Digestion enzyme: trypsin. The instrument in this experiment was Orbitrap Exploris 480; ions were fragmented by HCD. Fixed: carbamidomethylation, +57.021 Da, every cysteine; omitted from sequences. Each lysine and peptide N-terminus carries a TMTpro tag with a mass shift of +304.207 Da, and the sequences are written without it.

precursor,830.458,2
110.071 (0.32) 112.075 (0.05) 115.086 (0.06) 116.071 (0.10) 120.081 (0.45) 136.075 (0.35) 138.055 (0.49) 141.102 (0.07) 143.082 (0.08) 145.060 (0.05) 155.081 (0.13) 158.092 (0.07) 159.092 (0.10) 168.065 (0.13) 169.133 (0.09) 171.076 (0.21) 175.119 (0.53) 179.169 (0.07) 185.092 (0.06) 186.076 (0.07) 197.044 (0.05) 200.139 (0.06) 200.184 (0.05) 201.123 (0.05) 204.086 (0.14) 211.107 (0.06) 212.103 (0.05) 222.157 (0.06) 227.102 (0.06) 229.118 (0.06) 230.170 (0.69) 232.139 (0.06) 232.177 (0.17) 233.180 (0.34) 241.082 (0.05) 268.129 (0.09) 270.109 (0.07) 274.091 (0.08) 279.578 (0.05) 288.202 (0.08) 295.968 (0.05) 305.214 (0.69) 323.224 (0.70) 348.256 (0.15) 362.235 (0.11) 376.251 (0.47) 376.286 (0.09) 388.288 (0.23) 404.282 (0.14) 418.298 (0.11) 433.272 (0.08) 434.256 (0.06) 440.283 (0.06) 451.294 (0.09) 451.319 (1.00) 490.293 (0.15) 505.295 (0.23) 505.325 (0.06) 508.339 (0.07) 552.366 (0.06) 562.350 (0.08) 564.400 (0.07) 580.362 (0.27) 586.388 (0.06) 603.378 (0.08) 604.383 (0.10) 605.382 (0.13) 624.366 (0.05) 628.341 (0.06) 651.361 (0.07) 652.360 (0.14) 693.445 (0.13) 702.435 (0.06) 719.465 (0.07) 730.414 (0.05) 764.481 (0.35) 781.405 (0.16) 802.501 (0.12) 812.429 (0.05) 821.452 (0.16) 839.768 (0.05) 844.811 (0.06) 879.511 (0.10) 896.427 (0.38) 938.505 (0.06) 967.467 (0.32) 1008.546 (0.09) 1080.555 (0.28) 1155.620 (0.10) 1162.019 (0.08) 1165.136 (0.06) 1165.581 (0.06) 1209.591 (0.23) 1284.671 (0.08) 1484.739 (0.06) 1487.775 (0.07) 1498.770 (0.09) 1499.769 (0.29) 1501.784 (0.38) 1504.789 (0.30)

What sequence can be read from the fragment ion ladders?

Precursor m/z 830.458, charge 2+, neutral mass 1658.901 Da.

The y ladder begins at 19.018 (water plus a proton) and is read from the C-terminus:
y1 451.319: +432.301 = K(+304.21)
y2 580.362: +129.043 = E
y3 693.445: +113.083 = L/I
y4 764.481: +71.036 = A
y5 879.511: +115.030 = D
y6 1008.546: +129.035 = a mass that would fit E
y7 1155.620: +147.074 = F
y8 1284.671: +129.051 = E
From the last y ion to the intact peptide (MH+): 375.24 = A with the terminal +304.21

b series from the N-terminal end, starting value H+ (1.007):
b1 376.251: +375.244 = A with the terminal +304.21
b2 505.295: +129.044 = E
b3 652.360: +147.065 = F
b4 781.405: +129.045 = a mass that would fit E
b5 896.427: +115.022 = D
b6 967.467: +71.040 = A
b7 1080.555: +113.088 = L/I
b8 1209.591: +129.036 = E
The last b ion falls 432.31 short of MH+ minus water, which corresponds to K(+304.21)

These steps get as far as AEF{129.045}DALEK, leaving the gaps open. I and L are not distinguished.

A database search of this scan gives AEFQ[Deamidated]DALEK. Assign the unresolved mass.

129.045 = Q[Deamidated] (calculated 129.043)
The peptide's calculated mass is 1658.901 Da.

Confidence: 99%
Marked peaks:
mz,ion
120.081,immonium F
305.214,intact tag
348.256,a1
376.251,b1
451.319,y1
505.295,b2
562.350,y2-H2O
580.362,y2
624.366,a3
652.360,b3
693.445,y3
764.481,y4
781.405,b4
821.452,precursor-H2O^2+
879.511,y5
896.427,b5
967.467,b6
1008.546,y6
1080.555,b7
1155.620,y7
1209.591,b8
1284.671,y8